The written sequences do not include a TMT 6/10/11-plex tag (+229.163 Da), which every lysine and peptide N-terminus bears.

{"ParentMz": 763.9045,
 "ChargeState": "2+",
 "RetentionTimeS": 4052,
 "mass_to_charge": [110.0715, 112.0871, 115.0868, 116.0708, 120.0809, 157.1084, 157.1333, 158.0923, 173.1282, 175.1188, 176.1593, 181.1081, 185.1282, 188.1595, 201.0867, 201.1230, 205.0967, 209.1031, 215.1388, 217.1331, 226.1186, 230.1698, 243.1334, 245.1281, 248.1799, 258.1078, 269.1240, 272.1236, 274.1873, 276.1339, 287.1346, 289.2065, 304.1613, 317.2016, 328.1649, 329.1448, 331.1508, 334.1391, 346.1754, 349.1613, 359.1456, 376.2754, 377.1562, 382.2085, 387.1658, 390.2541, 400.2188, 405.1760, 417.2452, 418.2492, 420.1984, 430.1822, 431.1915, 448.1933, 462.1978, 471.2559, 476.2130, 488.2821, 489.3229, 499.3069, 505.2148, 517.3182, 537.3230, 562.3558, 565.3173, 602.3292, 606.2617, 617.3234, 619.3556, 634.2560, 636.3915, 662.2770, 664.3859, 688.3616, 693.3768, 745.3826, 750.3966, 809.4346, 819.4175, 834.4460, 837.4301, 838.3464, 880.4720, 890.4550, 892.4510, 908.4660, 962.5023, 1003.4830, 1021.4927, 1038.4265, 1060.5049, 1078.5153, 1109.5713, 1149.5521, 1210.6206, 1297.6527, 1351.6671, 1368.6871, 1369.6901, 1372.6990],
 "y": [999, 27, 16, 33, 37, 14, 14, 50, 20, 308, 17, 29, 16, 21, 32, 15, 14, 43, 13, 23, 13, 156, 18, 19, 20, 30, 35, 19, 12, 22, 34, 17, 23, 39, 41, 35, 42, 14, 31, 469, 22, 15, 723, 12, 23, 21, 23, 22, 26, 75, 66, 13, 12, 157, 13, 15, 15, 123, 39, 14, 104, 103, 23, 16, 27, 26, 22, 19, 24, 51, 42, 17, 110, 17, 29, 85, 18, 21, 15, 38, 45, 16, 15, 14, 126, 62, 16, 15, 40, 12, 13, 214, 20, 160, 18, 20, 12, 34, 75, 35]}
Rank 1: STFQGSAPFTVR [0.99]
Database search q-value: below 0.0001
Taxon: Equus caballus
Fragment annotation: 175.1188 -> y1; 274.1873 -> y2; 619.3556 -> y5; 834.4460 -> y8; 962.5023 -> y9; 1109.5713 -> y10; 1210.6206 -> y11; 317.2016 -> b1; 418.2492 -> b2; 565.3173 -> b3; 693.3768 -> b4; 750.3966 -> b5; 837.4301 -> b6; 908.4660 -> b7; 157.1084 -> y1-H2O; 158.0923 -> y1-NH3; 602.3292 -> y5-NH3; 819.4175 -> b6-H2O; 890.4550 -> b7-H2O; 289.2065 -> a1; 390.2541 -> a2; 537.3230 -> a3; 809.4346 -> a6; 880.4720 -> a7; 112.0871 -> R-NH3 immonium; 120.0809 -> F immonium; 230.1698 -> whole tag

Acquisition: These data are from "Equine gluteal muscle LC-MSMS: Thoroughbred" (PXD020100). The sample was prepared from Equus caballus. Sample details: strain: Thoroughbred; material: gluteus medius muscle; mixed groups: 5 RER-susceptible and 5 control horses in one TMT11 multiplex. Protease: trypsin. Data were collected on Q Exactive HF.